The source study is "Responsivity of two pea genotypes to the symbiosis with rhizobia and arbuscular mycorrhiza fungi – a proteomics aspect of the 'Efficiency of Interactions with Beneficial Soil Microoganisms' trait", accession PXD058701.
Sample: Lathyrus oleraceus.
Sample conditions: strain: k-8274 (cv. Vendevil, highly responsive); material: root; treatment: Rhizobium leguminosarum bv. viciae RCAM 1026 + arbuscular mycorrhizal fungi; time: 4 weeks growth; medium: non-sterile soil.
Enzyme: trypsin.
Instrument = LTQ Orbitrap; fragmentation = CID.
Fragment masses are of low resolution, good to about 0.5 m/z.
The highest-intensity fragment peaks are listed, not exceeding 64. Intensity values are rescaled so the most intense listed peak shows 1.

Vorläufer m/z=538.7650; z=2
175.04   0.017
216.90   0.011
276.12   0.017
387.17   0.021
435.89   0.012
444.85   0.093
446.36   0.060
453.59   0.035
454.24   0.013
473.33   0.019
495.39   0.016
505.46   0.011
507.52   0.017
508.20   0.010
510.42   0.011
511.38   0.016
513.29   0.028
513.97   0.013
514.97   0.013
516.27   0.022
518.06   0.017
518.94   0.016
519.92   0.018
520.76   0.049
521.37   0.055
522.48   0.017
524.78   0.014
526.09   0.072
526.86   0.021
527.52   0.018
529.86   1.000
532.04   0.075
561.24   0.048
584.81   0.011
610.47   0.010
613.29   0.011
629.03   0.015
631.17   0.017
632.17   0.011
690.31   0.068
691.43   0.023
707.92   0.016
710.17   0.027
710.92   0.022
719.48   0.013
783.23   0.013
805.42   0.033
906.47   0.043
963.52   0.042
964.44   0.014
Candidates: {"IGTDEDGLTR": "secure"}
Chemical formula: C43H73N13O19
Calculated mass: 1075.5146 Da
Precursor error: +0.8 ppm
Backbone bonds with an ion: 6 of 9
From protein: Annexin (KIW84_044880, A0A9D4XHI7)
Species: Pisum sativum
Precursor neutral mass: 1075.515 Da
Peak labels: y4 at 446.36, y5 at 561.24, y6 at 690.31, y7 at 805.42, y8 at 906.47, y9 at 963.52, b4 at 387.17, b5 at 516.27, y8-H2O²⁺ at 444.85, prec-H2O²⁺ at 529.86, y6 M+1 at 691.43, y9 M+1 at 964.44